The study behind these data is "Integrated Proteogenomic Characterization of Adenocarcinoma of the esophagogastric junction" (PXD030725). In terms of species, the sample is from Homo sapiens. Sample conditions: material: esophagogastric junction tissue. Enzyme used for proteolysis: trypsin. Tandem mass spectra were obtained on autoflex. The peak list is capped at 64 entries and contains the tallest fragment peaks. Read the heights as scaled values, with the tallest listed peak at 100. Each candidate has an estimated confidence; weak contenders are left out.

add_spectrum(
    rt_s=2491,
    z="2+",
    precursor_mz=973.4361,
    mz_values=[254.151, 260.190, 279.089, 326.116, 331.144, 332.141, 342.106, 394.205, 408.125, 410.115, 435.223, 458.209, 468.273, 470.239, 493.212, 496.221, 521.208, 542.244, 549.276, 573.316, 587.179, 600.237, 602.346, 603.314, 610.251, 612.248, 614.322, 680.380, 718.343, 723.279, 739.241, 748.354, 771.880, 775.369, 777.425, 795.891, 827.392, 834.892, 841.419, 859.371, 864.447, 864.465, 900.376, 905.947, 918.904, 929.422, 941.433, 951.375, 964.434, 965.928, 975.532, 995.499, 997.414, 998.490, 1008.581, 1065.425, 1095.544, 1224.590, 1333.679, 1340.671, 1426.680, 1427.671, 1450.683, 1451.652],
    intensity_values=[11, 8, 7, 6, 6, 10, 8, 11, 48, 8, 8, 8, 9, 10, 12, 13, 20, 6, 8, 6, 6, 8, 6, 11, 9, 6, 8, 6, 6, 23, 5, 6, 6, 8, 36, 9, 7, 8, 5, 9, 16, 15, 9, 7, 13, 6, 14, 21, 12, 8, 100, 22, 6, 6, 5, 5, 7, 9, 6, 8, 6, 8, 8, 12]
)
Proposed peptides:
- M(+15.99)MELSDEVMSPHGEPIK [0.55]
- MM(+15.99)ELSDEVMSPHGEPIK [0.40]
The fragments leave the site open.
Protein's organism: Homo sapiens
Marked peaks, assuming the first:
  279.089 b2
  408.125 b3
  468.273 y4-H2O
  493.212 a4
  521.208 b4
  603.314 y11-H2O^2
  680.380 y6
  723.279 b6
  777.425 y7
  864.465 y8
  900.376 b16^2
  951.375 b8
  964.434 prec-H2O^2
  995.499 y9